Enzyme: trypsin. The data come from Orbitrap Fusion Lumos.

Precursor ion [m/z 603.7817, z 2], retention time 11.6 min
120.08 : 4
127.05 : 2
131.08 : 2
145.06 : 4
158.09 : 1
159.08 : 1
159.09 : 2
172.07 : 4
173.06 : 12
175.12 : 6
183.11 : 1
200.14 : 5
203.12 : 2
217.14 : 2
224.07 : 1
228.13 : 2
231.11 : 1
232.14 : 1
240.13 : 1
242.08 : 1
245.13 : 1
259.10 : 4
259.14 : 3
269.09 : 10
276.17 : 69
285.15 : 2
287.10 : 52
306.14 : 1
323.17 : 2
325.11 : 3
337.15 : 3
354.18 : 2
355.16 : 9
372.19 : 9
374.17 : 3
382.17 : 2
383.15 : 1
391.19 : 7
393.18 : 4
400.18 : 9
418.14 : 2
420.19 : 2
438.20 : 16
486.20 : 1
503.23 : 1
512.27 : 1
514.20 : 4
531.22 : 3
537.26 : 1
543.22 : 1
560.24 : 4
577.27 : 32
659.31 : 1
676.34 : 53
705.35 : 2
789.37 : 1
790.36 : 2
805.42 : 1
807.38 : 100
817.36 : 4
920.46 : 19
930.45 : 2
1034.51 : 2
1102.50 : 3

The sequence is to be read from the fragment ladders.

The precursor appears at m/z 603.7817 with charge 2+; its neutral mass is 1205.549 Da.

Beginning at water plus a proton (19.018), read the y ions from the C-terminus:
y1 175.12: +156.10 = R
y2 276.17: +101.05 = T
y3 391.19: +115.02 = D
y4 577.27: +186.08 = W
y5 676.34: +99.07 = V
y6 807.38: +131.04 = M
y7 920.46: +113.08 = L/I
y8 1034.51: +114.05 = N
From the last y ion to the intact peptide (MH+): 172.05 = a gap that could be D + G

The b series goes from the N-terminus, and its starting value is a proton (1.007):
b2 173.06: +172.05 = a gap that could be D + G
b3 287.10: +114.04 = N
b4 400.18: +113.08 = L/I
b5 531.22: +131.04 = M

Result: [172.05]NLMVWDTR, incomplete where a mass is shown. Any L could be I.

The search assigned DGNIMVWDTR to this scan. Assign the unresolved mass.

DG weighs 172.048, for the gap of 172.05.
The whole peptide comes to 1205.550 Da, against 1205.549 measured.

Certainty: high
Peak identities:
* 145.06 = a2+
* 158.09 = y1-NH3+
* 159.09 = imm W
* 172.07 = int. GN
* 173.06 = b2+
* 175.12 = y1+
* 200.14 = int. NI-CO
* 203.12 = int. MV-CO
* 217.14 = int. IM-CO
* 228.13 = int. NI
* 231.11 = int. MV
* 245.13 = int. IM
* 259.10 = a3+
* 259.14 = y2-NH3+
* 269.09 = b3-H2O+
* 276.17 = y2+
* 287.10 = b3+
* 372.19 = a4+
* 374.17 = y3-NH3+
* 382.17 = b4-H2O+
* 383.15 = b4-NH3+
* 391.19 = y3+
* 400.18 = b4+
* 503.23 = a5+
* 514.20 = b5-NH3+
* 531.22 = b5+
* 537.26 = y9-H2O++
* 560.24 = y4-NH3+
* 577.27 = y4+
* 659.31 = y5-NH3+
* 676.34 = y5+
* 789.37 = y6-H2O+
* 790.36 = y6-NH3+
* 807.38 = y6+
* 920.46 = y7+
* 1034.51 = y8+